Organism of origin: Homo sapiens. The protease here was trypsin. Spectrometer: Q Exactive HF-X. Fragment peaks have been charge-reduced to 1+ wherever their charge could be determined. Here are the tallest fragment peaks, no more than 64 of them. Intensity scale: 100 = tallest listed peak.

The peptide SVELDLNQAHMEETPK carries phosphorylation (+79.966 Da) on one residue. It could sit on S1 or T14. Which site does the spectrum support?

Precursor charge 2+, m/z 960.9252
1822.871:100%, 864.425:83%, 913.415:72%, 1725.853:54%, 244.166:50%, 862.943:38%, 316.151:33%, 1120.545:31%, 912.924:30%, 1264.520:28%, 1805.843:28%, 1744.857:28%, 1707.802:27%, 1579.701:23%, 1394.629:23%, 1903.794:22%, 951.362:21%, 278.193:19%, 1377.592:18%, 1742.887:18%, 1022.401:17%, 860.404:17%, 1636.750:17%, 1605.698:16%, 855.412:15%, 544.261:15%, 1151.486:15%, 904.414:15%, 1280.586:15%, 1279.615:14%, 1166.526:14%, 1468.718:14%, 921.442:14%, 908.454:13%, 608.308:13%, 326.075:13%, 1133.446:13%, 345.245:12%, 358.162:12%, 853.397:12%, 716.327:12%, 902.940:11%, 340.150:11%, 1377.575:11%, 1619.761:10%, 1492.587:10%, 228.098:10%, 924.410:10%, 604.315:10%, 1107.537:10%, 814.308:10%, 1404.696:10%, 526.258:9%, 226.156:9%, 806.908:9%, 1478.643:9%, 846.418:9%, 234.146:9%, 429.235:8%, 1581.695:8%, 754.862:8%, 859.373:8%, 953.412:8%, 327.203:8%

Answer: T14 (SVELDLNQAHMEET(ph)PK). Compatible with b3 at 316.151, y7 at 951.362 and y10 at 1264.520: T14. Not compatible: S1.

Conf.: 0.99
Fragment assignments: y2 (244.166), y6 (814.308), y7 (951.362), y8 (1022.401), y10 (1264.520), y11 (1377.592), y13 (1605.698), b3 (316.151), b4 (429.235), b5 (544.261), b10 (1107.537), y2-H2O (226.156), y3-H3PO4 (327.203), y6-H3PO4 (716.327), y7-H3PO4 (853.397), y8-H3PO4 (924.410), y9-NH3 (1133.446), y10-H3PO4 (1166.526), y11-H3PO4 (1279.615), y12-H3PO4 (1394.629), y14-H3PO4 (1636.750), y14-NH3^2 (859.373), b5-H2O (526.258), b13-H2O (1478.643), b14-H3PO4 (1579.701), internal ELD-H2O (340.150), internal ELD (358.162)